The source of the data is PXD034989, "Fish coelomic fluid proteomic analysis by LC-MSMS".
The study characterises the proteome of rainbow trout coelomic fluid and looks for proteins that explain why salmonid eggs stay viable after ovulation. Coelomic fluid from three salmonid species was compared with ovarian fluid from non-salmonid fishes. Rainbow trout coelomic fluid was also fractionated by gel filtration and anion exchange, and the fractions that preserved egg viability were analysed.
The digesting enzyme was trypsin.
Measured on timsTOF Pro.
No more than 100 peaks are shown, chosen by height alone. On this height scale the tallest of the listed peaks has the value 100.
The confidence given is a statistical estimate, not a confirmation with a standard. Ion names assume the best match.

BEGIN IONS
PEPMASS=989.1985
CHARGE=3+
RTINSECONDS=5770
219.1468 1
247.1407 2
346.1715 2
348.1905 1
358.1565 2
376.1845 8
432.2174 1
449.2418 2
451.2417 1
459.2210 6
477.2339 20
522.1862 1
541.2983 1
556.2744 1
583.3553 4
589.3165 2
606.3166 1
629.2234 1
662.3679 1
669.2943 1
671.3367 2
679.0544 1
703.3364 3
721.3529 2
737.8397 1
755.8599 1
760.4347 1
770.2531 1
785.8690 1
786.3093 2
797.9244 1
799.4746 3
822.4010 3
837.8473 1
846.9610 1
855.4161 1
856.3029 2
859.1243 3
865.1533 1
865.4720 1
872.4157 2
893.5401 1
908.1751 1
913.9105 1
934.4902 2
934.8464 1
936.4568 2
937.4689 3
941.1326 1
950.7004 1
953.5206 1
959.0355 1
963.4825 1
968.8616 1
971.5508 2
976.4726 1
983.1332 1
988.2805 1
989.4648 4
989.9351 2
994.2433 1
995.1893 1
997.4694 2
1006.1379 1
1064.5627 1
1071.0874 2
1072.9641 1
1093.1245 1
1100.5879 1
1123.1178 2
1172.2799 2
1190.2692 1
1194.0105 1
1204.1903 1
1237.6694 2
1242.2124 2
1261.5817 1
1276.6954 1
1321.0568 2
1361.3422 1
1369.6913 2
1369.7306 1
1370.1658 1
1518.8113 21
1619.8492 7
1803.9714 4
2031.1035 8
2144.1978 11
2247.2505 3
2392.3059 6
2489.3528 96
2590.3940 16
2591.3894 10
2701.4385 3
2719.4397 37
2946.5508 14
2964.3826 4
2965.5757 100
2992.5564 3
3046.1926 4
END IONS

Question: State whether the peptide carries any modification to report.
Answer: Yes. Present: oxidation on M25.

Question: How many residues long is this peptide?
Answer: Residue count: 26.

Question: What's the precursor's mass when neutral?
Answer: In daltons, 2964.574, from (m/z − 1.00728) × 3.

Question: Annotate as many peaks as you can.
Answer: 669.2943 = y5 | 936.4568 = y8 | 1064.5627 = y9 | 589.3165 = y10++ | 1518.8113 = y13 | 1619.8492 = y14 | 1803.9714 = y16 | 959.0355 = y17++ | 2031.1035 = y18 | 2144.1978 = y19 | 1123.1178 = y20++ | 2392.3059 = y21 | 2489.3528 = y22 | 2590.3940 = y23 | 2719.4397 = y24 | 247.1407 = b2 | 376.1845 = b3 | 477.2339 = b4 | 721.3529 = b6 | 822.4010 = b7 | 2701.4385 = y24-H2O | 459.2210 = b4-H2O | 556.2744 = b5-H2O | 703.3364 = b6-H2O | 219.1468 = a2 | 348.1905 = a3 | 2965.5757 = parent | 583.3553 = int. PPFIK | 2591.3894 = y23 isotope

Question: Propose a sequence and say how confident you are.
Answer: FVETPFTLNLIATPPFIKPGLPYSM(+15.99)R
Match confidence: 0.99
Not ruled out: none

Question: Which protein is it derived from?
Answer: Complement system-related protein C5-1 (A0A5Q2U831, Cyprinus carpio), residues 346 to 371 (other genes whose proteins hold it: 14).

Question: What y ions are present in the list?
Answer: y5, y8, y9, y10, y13, y14, y16, y17, y18, y19, y20, y21, y22, y23 and y24.

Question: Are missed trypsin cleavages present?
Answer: Missed sites: 0.

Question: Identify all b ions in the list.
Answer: b2, b3, b4, b6 and b7.